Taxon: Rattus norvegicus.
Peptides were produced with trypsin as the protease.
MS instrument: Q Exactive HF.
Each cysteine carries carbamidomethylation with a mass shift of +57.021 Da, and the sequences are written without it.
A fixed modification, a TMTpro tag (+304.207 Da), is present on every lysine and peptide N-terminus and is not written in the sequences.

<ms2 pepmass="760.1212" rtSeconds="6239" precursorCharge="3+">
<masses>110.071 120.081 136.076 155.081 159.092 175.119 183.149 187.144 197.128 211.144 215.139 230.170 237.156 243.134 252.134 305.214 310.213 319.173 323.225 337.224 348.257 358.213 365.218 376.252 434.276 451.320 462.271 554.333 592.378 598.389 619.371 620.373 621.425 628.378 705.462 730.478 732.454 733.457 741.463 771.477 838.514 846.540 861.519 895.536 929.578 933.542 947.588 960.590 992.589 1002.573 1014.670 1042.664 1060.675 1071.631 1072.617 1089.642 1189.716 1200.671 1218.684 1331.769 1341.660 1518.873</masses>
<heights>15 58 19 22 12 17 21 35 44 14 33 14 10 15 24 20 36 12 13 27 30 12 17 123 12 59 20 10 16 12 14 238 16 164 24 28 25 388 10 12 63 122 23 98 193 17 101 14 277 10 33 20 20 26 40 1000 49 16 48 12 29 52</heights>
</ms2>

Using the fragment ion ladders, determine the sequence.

In neutral form, the 3+ precursor at m/z 760.1212 has a mass of 2277.342 Da.

y ladder, read from the C-terminal end, beginning with water plus a proton (19.018):
y1 175.119: +156.101 = R
y3 319.173: +144.054 = possibly G + S (order not shown)
y? 628.378: +309.205 = a gap, left open
y? 741.463: +113.085 = L/I
y? 838.514: +97.051 = P
y? 895.536: +57.022 = G
y? 992.589: +97.053 = P
y? 1089.642: +97.053 = P
y? 1218.684: +129.042 = E
y? 1331.769: +113.085 = L/I
The gap from the last y ion to the whole peptide (MH+) is 946.58, which corresponds to a gap, left open

b fragments, read from the N-terminus, starting with one proton (1.007):
b1 376.252: +375.245 = A with the terminal +304.21
b3 620.373: +244.121 = possibly F + P, or L/I + M (order not shown)
b4 733.457: +113.084 = L/I
b5 846.540: +113.083 = L/I
b6 947.588: +101.048 = T
b7 1060.675: +113.087 = L/I
b8 1189.716: +129.041 = E

Partial sequence: A{244.121}LLTLEPPGPL{309.205}{144.054}R. L stands for leucine or isoleucine, which have the same mass.

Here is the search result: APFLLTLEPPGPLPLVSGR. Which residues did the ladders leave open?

The gap of 244.121 is PF, calculated 244.121.
The gap of 309.205 is PLV, calculated 309.205.
The gap of 144.054 is SG, calculated 144.053.
Calculated mass 2277.342 Da; observed 2277.342 Da.

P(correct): 0.99
Ions assigned: 175.12 -> y1, 319.17 -> y3, 628.38 -> y6, 741.46 -> y7, 838.51 -> y8, 895.54 -> y9, 992.59 -> y10, 1089.64 -> y11, 1218.68 -> y12, 1331.77 -> y13, 376.25 -> b1, 620.37 -> b3, 733.46 -> b4, 846.54 -> b5, 947.59 -> b6, 1060.68 -> b7, 1189.72 -> b8, 1071.63 -> y11-H2O, 1072.62 -> y11-NH3, 1200.67 -> y12-H2O, 929.58 -> b6-H2O, 1042.66 -> b7-H2O, 348.26 -> a1, 592.38 -> a3, 705.46 -> a4, 155.08 -> PG internal, 183.15 -> PL-CO internal, 187.14 -> LT-CO internal, 197.13 -> LT-H2O internal, 211.14 -> PL internal, 215.14 -> LT internal, 243.13 -> LE internal, 252.13 -> PPG internal, 310.21 -> PLV internal, 358.21 -> PFL internal, 365.22 -> PGPL internal, 462.27 -> PPGPL internal, 120.08 -> immonium F, 305.21 -> cleaved tag